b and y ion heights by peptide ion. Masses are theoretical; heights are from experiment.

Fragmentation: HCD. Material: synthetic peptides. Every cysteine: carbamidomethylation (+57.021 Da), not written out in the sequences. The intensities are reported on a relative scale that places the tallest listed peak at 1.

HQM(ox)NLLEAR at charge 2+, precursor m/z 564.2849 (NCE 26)
990.504:0.68 <y8>; 953.451:0.06 <b8>; 882.414:0.60 <b7>; 862.445:0.97 <y7>; 753.371:0.11 <b6>
715.410:0.30 <y6>; 640.287:0.15 <b5>; 601.367:0.05 <y5>; 495.755:0.53 <y8++>; 488.283:0.22 <y4>
375.199:0.18 <y3>; 266.125:0.90 <b2>; 246.156:1.00 <y2>; 175.119:0.14 <y1>

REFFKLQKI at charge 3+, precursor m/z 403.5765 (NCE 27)
949.525:0.16 <b7>; 821.467:0.21 <b6>; 776.503:0.02 <y6>; 708.383:0.43 <b5>; 629.434:0.18 <y5>
580.288:1.00 <b4>; 539.314:0.55 <b8++>; 501.340:0.33 <y4>; 475.266:0.17 <b7++>; 462.289:0.02 <y7++>
433.219:0.76 <b3>; 411.237:0.24 <b6++>; 388.255:0.26 <y3>; 354.695:0.03 <b5++>; 315.221:0.07 <y5++>
286.151:0.30 <b2>; 260.197:0.36 <y2>; 251.173:0.05 <y4++>; 132.102:0.31 <y1>

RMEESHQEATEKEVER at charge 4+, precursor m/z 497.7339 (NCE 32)
1090.537:0.01 <y9>; 1027.426:0.02 <b8>; 961.495:0.04 <y8>; 898.384:0.04 <b7>; 890.458:0.04 <y7>
793.349:0.01 <b13++>; 789.410:0.08 <y6>; 770.325:0.23 <b6>; 728.828:0.04 <b12++>; 664.780:0.19 <b11++>
660.367:0.26 <y5>; 633.266:0.33 <b5>; 611.276:0.02 <y15+++>; 609.802:0.12 <y10++>; 605.272:0.07 <b15+++>
600.259:0.16 <b10++>; 562.258:0.01 <b14+++>; 549.735:0.52 <b9++>; 546.234:0.25 <b4>; 545.772:0.13 <y9++>
532.273:1.00 <y4>; 529.235:0.14 <b13+++>; 524.581:0.01 <y13+++>; 514.217:0.48 <b8++>; 481.567:0.17 <y12+++>
481.251:0.12 <y8++>; 452.557:0.08 <y11+++>; 449.695:0.37 <b7++>; 445.733:0.05 <y7++>; 417.191:0.09 <b3>
403.230:0.56 <y3>; 395.209:0.02 <y6++>; 385.666:0.15 <b6++>; 330.687:0.16 <y5++>; 304.162:0.16 <y2>
288.149:0.02 <b2>; 202.119:0.01 <y3++>; 175.119:0.28 <y1>

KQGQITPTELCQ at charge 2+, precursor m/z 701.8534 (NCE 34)
1256.630:0.05 <b11>; 1096.600:0.16 <b10>; 983.516:0.29 <b9>; 854.473:0.06 <b8>; 848.382:0.04 <y7>
753.425:0.02 <b7>; 747.334:0.15 <y6>; 656.373:0.39 <b6>; 555.325:0.22 <b5>; 492.261:0.05 <b9++>
442.241:0.11 <b4>; 427.740:0.01 <b8++>; 420.191:0.08 <y3>; 328.690:0.02 <b6++>; 314.182:0.13 <b3>
307.107:0.88 <y2>; 257.161:0.04 <b2>; 147.076:1.00 <y1>

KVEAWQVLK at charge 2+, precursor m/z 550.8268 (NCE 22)
972.551:0.88 <y8>; 954.541:0.29 <b8>; 873.483:1.00 <y7>; 841.457:0.22 <b7>; 744.440:0.22 <y6>
742.388:0.08 <b6>; 673.403:0.14 <y5>; 614.330:0.06 <b5>; 487.324:0.10 <y4>; 486.779:0.04 <y8++>
477.774:0.06 <b8++>; 428.250:0.06 <b4>; 421.232:0.10 <b7++>; 371.698:0.08 <b6++>; 359.265:0.10 <y3>
357.213:0.16 <b3>; 260.197:0.31 <y2>; 228.171:0.43 <b2>; 147.113:0.43 <y1>

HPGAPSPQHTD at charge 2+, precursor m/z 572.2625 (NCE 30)
1006.459:0.34 <y10>; 909.406:0.45 <y9>; 781.348:0.30 <y7>; 772.374:0.24 <b8>; 597.263:0.23 <y5>
505.744:0.17 <b10++>; 503.733:0.57 <y10++>; 455.220:0.27 <b9++>; 372.151:0.26 <y3>; 363.178:0.11 <b4>
235.119:1.00 <b2>; 235.092:0.13 <y2>

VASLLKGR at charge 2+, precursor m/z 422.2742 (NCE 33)
744.473:0.46 <y7>; 673.436:1.00 <y6>; 586.404:0.25 <y5>; 473.319:0.62 <y4>; 372.740:0.31 <y7++>
371.229:0.02 <b4>; 360.235:0.33 <y3>; 337.221:0.32 <y6++>; 293.705:0.07 <y5++>; 258.145:0.11 <b3>
237.163:0.03 <y4++>; 232.140:0.14 <y2>; 175.119:0.28 <y1>; 171.113:0.30 <b2>

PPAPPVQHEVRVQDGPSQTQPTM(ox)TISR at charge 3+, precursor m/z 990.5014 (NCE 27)
1419.690:0.33 <y13>; 1352.677:0.17 <y24++>; 1009.010:0.17 <y18++>; 959.476:0.17 <y17++>; 953.484:0.17 <b9>
775.907:1.00 <b14++>; 363.203:0.17 <b4>; 266.150:0.33 <b3>; 195.113:0.17 <b2>